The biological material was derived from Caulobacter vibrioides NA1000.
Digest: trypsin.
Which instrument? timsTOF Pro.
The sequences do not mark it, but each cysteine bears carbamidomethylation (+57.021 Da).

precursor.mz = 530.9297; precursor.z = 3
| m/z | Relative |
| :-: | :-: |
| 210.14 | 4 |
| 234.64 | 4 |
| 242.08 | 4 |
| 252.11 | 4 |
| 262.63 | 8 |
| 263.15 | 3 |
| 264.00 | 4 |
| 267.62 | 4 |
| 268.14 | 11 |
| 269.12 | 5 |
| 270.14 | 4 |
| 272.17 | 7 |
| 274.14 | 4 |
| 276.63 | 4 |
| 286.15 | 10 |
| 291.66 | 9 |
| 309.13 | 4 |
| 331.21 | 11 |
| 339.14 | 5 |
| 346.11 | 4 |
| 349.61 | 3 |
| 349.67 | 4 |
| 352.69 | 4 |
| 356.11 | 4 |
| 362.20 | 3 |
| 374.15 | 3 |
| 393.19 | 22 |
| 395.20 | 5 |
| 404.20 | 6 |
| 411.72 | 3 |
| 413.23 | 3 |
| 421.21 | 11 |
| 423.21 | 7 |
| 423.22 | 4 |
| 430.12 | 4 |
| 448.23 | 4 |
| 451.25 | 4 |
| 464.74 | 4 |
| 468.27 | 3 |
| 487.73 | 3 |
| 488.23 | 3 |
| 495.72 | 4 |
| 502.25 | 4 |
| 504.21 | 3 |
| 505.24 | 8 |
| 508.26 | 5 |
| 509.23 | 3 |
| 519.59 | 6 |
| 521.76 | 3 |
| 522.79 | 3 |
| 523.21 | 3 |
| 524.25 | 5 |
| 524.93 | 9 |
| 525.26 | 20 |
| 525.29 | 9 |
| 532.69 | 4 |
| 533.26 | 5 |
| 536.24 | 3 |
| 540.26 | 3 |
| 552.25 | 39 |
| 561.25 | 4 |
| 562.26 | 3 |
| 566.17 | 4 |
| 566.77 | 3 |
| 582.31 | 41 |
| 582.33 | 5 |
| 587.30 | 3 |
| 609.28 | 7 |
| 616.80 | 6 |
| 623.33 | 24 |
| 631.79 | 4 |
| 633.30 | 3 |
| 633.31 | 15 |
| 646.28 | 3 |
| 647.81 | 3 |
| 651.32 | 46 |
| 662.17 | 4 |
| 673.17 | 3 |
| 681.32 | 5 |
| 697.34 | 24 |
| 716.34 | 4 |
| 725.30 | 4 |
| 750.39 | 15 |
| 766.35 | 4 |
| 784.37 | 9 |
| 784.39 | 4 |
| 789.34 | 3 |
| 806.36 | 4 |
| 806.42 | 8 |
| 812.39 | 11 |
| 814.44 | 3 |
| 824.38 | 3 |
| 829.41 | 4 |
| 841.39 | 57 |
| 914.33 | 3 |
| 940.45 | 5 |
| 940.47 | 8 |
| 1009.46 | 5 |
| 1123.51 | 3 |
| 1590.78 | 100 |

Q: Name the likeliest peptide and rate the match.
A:
1. ERHEVVGSDGGHVGR [high]

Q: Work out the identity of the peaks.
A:
- y4++, 234.64
- int GGH, 252.11
- y5++, 263.15
- b4-H2O++, 267.62
- b2-H2O, 268.14
- b2-NH3, 269.12
- b4++, 276.63
- b2, 286.15
- y6++, 291.66
- y3, 331.21
- b7-H2O++, 395.20
- b7++, 404.20
- y9++, 421.21
- b3, 423.21
- y4-NH3, 451.25
- y4, 468.27
- b9++, 505.24
- y5-NH3, 508.26
- parent-H2O+++, 524.93
- parent-NH3+++, 525.26
- y5, 525.29
- b4, 552.25
- b11++, 562.26
- y6, 582.31
- a5, 623.33
- b5-H2O, 633.31
- b5, 651.32
- y7, 697.34
- b6, 750.39
- y8-H2O, 766.35
- y8, 784.37
- y9-NH3, 824.38
- y9, 841.39
- y10, 940.45
- b9, 1009.46
- b11, 1123.51
- parent, 1590.78

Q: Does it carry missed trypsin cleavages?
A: 1, namely after R2.

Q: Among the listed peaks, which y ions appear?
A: y3, y4, y5, y6, y7, y8, y9 and y10.

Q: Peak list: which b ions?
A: b2, b3, b4, b5, b6, b7, b9 and b11.

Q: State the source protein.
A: DUF2171 domain-containing protein (CCNA_01601, A0A0H3C7U6), residues 9 to 23.